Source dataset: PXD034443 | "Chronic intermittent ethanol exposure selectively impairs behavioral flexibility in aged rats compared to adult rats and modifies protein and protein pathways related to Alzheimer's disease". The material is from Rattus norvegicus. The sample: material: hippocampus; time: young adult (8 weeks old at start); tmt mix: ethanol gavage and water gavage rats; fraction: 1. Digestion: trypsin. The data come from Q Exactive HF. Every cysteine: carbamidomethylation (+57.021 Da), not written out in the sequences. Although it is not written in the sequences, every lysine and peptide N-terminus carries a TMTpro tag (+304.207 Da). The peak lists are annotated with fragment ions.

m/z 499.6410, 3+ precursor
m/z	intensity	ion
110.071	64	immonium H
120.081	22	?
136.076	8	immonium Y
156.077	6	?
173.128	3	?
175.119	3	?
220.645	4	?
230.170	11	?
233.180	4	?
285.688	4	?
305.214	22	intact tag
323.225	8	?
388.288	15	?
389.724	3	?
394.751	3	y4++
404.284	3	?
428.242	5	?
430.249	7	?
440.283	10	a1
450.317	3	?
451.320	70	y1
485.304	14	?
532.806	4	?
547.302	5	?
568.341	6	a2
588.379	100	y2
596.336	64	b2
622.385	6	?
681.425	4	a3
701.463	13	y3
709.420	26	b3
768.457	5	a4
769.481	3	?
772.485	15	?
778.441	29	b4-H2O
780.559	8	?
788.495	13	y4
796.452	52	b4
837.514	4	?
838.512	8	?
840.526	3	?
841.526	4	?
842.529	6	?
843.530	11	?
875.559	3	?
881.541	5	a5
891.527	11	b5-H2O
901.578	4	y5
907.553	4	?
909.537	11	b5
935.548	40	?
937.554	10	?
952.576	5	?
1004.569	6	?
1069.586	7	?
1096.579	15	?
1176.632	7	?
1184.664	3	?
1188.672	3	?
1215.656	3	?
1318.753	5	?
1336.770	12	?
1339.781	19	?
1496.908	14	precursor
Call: YQLSIHK (confidence 0.99)
Mods: only the fixed ones; Precursor mass error: +0.3 ppm; Intensity explained: 62%; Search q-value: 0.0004